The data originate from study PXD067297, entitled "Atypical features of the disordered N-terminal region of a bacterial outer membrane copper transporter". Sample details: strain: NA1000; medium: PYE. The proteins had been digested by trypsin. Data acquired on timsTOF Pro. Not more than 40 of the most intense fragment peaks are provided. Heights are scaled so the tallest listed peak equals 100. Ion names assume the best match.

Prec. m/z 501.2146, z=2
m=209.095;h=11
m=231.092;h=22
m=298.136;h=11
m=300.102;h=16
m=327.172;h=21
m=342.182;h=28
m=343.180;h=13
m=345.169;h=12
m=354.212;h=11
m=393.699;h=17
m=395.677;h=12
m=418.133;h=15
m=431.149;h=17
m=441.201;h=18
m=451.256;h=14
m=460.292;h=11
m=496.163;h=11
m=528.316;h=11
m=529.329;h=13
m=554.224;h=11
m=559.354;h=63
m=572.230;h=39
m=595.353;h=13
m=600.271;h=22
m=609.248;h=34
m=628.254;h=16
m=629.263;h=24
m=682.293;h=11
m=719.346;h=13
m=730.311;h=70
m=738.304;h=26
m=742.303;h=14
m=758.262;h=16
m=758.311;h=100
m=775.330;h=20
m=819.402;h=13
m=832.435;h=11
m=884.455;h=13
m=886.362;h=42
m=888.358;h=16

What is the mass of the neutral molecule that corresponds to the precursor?
1000.415 Da = 2 × (m/z − 1.00728).

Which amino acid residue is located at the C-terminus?
The residue is proline (P).

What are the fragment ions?
342.182 = b_3, 441.201 = internal-PLDD, 554.224 = b_5-18, 572.230 = b_5, 629.263 = b_6, 730.311 = a_7, 758.311 = b_7, 886.362 = b_8

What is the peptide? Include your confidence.
MPLDDGEQP
Reliability: 0.95

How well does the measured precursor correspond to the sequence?
Expected m/z 501.2159; deviation -2.5 ppm.

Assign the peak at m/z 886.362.
The peak at m/z 886.362 belongs to b_8, i.e. the first 8 residues (MPLDDGEQ), charge 1+.